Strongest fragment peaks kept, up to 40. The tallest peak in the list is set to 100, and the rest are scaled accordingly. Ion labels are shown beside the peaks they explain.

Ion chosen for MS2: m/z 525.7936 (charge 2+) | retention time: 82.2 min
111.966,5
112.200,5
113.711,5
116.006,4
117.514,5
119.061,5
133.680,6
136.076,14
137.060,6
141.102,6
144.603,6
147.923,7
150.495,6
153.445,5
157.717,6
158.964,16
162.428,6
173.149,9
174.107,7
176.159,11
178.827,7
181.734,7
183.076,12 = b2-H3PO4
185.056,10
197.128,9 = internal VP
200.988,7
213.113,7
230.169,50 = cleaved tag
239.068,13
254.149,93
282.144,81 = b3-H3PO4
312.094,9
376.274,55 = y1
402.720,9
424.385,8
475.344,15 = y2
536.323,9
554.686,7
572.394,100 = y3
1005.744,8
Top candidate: [Acetyl]-AS[Phospho]VVPVK[TMT6plex]
Estimated confidence: 99%
Mods: acetylation on the N-terminus, phosphorylation on S2 and a TMT 6/10/11-plex tag on K7 | Formula: C42[13C]4H81N9[15N]O15P | Error: +0.1 ppm | Share of listed intensity explained: 49% | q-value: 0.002 | Protein: Isoform 2 of ATP synthase F(0) complex subunit f, mitochondrial (ATP5MF, P56134-2) | Taxon: Homo sapiens | Observed mass: 1049.573 Da

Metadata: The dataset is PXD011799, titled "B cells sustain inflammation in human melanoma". The biological source of the sample is Homo sapiens. SDS lysis, FASP tryptic digestion, C18 desalting, TMT 10plex labelling, pooling, off-line high-pH reversed-phase fractionation (12 fractions), TiO2 phosphopeptide enrichment; nanoLC-MS/MS on Orbitrap Fusion Lumos. The peptides result from digestion with trypsin. The mass spectrometer used was Orbitrap Fusion Lumos, with HCD as the fragmentation method.